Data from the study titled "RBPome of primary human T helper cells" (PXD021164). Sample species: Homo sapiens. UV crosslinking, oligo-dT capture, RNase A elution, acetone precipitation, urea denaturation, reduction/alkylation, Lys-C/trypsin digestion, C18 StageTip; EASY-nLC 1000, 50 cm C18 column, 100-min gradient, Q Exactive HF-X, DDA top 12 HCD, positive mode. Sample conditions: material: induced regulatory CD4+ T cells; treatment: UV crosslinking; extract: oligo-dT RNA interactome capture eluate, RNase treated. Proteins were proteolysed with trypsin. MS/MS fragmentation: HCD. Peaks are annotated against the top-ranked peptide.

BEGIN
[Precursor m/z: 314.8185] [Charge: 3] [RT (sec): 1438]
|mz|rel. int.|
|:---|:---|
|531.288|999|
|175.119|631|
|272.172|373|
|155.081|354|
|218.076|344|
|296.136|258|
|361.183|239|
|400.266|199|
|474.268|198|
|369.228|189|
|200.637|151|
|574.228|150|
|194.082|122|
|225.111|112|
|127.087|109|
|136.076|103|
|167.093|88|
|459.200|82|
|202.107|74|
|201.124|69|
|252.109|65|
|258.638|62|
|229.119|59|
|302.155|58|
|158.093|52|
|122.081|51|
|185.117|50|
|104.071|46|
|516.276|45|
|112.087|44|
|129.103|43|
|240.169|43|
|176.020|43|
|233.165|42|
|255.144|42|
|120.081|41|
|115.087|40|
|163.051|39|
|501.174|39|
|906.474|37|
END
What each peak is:
y1 +R	175.119
y2 +P	272.172
y3 +P	369.228
y3 2+	185.117
b2 +TH[+57.0215]	296.136
b3 +Y	459.200
b4 +D	574.228
y1-NH3	158.093
y2-NH3	255.144
imm. R-NH3	112.087
imm. Y	136.076
Hits:
- TH[+57.0215]YDPPR (confidence 0.40)
- [+57.0215]-THYDPPR (confidence 0.30)